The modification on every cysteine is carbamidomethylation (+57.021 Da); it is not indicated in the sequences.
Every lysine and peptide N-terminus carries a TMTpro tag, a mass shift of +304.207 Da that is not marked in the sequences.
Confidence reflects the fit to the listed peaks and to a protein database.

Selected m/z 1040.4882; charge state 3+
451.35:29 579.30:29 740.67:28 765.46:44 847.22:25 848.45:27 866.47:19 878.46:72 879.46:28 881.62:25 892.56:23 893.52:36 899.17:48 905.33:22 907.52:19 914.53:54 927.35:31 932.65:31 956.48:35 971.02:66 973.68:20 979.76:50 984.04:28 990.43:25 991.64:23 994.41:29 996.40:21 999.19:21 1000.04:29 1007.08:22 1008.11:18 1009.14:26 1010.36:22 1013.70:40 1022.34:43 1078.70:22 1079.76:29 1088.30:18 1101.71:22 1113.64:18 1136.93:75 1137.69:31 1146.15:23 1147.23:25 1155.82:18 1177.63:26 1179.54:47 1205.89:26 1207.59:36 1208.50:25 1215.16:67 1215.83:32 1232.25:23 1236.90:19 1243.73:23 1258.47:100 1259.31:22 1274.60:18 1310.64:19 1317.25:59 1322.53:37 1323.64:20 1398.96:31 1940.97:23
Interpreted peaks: 847.22 -> y8 | 994.41 -> y9 | 1179.54 -> y11 | 881.62 -> b5 | 1310.64 -> b9 | 914.53 -> b14^2 | 1940.97 -> b15 | 971.02 -> b15^2 | 1136.93 -> b18^2 | 1215.16 -> b20^2 | 1243.73 -> b21^2 | 1317.25 -> b22^2 | 1398.96 -> b23^2 | 1274.60 -> y12-18 | 990.43 -> b16-18^2
Putative IDs:
1. M[Oxidation]TEAQEDGQSTSELIGQFGVGFYSAF: 60%

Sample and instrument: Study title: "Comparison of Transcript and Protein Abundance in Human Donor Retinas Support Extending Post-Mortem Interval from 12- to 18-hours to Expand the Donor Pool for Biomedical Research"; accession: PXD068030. Sample origin: Homo sapiens. Experimental condition: material: retina (macular punch inferior to fovea); mixed in multiplex: post-mortem interval 12 h and 18 h, 7 donors; fraction: high pH fraction 25% acetonitrile. The digestion used trypsin. Fragmentation by CID; spectra measured on Orbitrap Eclipse. Fragment m/z values are accurate only to about 0.5.